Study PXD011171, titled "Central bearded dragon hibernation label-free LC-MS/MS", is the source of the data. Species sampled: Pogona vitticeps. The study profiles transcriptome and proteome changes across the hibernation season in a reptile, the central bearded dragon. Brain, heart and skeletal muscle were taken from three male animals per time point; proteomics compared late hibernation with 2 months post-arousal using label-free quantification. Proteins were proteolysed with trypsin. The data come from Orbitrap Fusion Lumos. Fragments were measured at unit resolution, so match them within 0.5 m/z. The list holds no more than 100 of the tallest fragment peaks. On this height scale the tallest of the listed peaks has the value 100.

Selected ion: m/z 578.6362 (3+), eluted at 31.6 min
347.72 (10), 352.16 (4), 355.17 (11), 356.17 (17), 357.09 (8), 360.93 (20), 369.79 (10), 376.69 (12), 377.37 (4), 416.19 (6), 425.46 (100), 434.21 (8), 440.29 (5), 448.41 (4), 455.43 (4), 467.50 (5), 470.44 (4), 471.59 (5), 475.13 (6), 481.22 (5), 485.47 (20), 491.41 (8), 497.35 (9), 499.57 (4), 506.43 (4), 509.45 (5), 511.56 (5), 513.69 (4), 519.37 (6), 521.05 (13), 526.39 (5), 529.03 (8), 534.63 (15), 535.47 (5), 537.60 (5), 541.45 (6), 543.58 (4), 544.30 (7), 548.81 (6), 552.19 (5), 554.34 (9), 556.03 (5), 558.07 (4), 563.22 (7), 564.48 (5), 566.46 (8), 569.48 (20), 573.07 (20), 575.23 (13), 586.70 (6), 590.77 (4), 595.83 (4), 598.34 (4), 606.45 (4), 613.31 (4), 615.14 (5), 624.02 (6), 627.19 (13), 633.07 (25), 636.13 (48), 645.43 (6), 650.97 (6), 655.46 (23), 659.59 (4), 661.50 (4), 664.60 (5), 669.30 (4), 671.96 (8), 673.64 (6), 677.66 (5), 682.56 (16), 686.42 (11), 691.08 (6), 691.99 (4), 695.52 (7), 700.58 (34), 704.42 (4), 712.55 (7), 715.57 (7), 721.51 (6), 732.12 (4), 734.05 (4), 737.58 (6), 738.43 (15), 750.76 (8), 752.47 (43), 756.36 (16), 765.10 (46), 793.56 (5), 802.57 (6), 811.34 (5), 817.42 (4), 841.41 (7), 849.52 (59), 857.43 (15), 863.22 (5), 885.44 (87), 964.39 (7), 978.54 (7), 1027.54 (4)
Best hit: RGPENTTEPPSAPRPK [0.99]
Modifications: none
Formula: C73H120N24O25
Mass error: +0.6 ppm
Explained intensity: 34%
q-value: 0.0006
Protein match: non-specific serine/threonine protein kinase (ALPK3, A0ABM5EWX4)
Taxon: Pogona vitticeps
Observed mass: 1732.887 Da
Order not fixed by the main ion series: R1-E4, S11-A12, P13-K16
Peak annotations:
497.35 → y4
655.46 → y6
752.47 → y7
376.69 → y7^2
849.52 → y8
425.46 → y8^2
978.54 → y9
440.29 → b4
554.34 → b5
756.36 → b7
885.44 → b8
738.43 → b7-H2O